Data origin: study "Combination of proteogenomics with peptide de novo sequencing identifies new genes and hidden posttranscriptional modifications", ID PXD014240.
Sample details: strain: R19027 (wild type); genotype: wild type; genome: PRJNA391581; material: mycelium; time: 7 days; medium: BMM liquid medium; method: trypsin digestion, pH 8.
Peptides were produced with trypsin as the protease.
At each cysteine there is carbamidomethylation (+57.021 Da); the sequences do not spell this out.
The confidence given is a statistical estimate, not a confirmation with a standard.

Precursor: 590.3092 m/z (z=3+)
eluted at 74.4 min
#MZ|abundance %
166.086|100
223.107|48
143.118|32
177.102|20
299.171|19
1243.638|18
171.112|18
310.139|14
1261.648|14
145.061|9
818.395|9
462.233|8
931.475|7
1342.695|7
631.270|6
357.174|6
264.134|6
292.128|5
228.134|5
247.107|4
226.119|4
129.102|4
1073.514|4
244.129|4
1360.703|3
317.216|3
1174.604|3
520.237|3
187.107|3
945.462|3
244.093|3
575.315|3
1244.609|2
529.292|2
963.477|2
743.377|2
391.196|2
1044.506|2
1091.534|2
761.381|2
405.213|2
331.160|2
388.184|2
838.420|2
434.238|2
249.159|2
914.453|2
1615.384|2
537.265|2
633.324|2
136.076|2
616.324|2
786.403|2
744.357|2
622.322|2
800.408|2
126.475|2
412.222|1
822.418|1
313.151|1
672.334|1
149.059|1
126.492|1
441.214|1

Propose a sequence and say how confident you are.
1. AVQYLNEIKDSVVSGF | firm, 99%

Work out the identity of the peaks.
Imm-Y (136.076); a2 (143.118); int. SG (145.061); y1 (166.086); b2 (171.112); int. SV (187.107); y2 (223.107); int. VQ (228.134); int. NE (244.093); int. KD (244.129); y3-H2O (292.128); b3 (299.171); y3 (310.139); int. KDS-H2O (313.151); int. KDS (331.160); int. LNE (357.174); y4-H2O (391.196); int. QYL (405.213); a4 (434.238); b4 (462.233); int. YLNE (520.237); b5 (575.315); b11-H2O++ (622.322); b6-NH3 (672.334); b7 (818.395); y8 (838.420); b8-NH3 (914.453); b8 (931.475); b10 (1174.604); b11-H2O (1243.638); b11-NH3 (1244.609); b11 (1261.648); b12-H2O (1342.695); b12 (1360.703)

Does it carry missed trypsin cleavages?
1 in total, after K9.